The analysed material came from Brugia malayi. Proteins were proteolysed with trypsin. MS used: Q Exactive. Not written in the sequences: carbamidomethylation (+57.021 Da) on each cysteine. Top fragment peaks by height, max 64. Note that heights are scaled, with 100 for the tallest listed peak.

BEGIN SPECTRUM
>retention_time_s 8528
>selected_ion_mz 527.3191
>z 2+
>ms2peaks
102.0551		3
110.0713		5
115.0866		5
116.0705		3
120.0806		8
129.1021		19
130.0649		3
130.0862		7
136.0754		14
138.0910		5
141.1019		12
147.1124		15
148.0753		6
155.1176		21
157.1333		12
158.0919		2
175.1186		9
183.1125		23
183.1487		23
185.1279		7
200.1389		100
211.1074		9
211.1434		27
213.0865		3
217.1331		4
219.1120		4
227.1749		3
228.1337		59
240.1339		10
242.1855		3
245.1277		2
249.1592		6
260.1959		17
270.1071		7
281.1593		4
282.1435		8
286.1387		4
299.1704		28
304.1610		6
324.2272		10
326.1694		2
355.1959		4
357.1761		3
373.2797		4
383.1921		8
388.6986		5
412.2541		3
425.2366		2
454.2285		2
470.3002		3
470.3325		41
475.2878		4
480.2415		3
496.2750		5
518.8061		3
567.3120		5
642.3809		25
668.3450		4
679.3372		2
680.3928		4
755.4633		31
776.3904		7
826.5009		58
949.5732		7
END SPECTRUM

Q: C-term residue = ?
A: K, lysine.

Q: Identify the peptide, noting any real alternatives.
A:
- NLAIGDPLLK | 0.99

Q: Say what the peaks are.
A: 147.1124 is y1 | 260.1959 is y2 | 373.2797 is y3 | 470.3325 is y4 | 642.3809 is y6 | 755.4633 is y7 | 826.5009 is y8 | 470.3002 is y9++ | 228.1337 is b2 | 299.1704 is b3 | 412.2541 is b4 | 129.1021 is y1-H2O | 130.0862 is y1-NH3 | 242.1855 is y2-H2O | 211.1074 is b2-NH3 | 281.1593 is b3-H2O | 282.1435 is b3-NH3 | 200.1389 is a2 | 518.8061 is parent-NH3++ | 157.1333 is internal-LA-CO | 183.1487 is internal-PL-CO | 185.1279 is internal-LA | 211.1434 is internal-PL | 213.0865 is internal-DP | 227.1749 is internal-LL | 270.1071 is internal-GDP | 286.1387 is internal-IGD | 324.2272 is internal-PLL | 326.1694 is internal-DPL | 357.1761 is internal-AIGD | 383.1921 is internal-IGDP